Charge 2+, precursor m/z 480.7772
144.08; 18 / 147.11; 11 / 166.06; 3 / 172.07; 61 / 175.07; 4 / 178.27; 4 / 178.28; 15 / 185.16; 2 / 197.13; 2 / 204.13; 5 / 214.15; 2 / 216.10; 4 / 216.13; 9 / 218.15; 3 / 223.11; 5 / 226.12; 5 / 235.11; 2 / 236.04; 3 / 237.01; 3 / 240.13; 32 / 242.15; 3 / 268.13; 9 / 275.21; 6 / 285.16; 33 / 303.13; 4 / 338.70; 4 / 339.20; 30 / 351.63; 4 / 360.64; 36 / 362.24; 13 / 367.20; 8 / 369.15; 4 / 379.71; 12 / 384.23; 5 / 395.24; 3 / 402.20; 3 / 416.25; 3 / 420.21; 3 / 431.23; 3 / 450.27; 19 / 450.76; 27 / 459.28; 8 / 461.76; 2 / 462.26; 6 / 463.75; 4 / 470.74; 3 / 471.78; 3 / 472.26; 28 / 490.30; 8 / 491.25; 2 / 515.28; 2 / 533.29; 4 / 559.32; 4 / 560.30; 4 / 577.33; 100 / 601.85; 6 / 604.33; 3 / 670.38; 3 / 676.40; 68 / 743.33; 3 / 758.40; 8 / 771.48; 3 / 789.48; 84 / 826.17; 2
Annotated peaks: [(147.11, "y1 +K"), (275.21, "y2 +K"), (362.24, "y3 +S"), (490.30, "y4 +Q"), (577.33, "y5 +S"), (676.40, "y6 +V"), (338.70, "y6^2"), (789.48, "y7 +L"), (395.24, "y7^2"), (172.07, "b1 +[Carbamyl]-Q"), (285.16, "b2 +L"), (384.23, "b3 +V"), (559.32, "y5-H2O"), (560.30, "y5-NH3"), (771.48, "y7-H2O"), (268.13, "b2-NH3"), (367.20, "b3-NH3"), (144.08, "a1"), (472.26, "prec-NH3^2"), (216.10, "internal-SQ"), (216.13, "internal-SK"), (303.13, "internal-SQS"), (402.20, "internal-VSQS"), (431.23, "internal-SQSK")]
First choice: [Carbamyl]-QLVSQSKK
Confidence: highly likely
Modified residues: carbamylation on the N-terminus; Calculated monoisotopic mass: 959.5400 Da; Error: -0.2 ppm; Intensity explained: 63%; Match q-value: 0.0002; Precursor neutral mass: 959.540 Da; Order not fixed by the main ion series: none

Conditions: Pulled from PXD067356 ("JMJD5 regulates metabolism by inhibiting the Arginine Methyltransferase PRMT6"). The study covers Homo sapiens and Mus musculus. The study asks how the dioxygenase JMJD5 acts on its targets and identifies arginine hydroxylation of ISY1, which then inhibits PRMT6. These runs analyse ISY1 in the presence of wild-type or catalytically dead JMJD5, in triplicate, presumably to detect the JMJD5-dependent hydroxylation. Recorded for this sample: genotype: JMJD5 wild type. The peptides result from digestion with trypsin. Peptides were fragmented with HCD and the spectra were recorded on Orbitrap Fusion Lumos.